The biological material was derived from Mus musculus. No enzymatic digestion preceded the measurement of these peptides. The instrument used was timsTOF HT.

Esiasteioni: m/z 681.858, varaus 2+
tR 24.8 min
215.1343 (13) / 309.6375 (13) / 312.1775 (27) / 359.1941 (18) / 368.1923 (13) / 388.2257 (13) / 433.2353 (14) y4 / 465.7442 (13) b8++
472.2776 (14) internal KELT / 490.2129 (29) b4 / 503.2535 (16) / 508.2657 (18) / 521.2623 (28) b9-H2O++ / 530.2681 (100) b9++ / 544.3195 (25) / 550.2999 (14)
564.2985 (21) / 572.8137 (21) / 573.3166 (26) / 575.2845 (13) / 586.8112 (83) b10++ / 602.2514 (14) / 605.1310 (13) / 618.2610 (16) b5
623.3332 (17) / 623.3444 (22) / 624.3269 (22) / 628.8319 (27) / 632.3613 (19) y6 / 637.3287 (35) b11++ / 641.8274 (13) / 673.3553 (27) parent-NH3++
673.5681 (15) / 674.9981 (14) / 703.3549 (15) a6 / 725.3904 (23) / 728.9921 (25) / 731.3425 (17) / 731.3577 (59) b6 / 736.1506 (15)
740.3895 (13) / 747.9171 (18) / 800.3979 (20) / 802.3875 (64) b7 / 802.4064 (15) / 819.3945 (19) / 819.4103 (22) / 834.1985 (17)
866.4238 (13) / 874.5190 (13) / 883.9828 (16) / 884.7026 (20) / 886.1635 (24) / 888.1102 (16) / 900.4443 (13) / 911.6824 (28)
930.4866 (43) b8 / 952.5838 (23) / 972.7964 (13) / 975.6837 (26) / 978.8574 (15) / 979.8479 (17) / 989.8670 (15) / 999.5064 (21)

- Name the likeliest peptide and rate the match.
  SRMDQLAKELTA - 0.99

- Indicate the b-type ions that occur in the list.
  b4, b5, b6, b7, b8, b9, b10 and b11.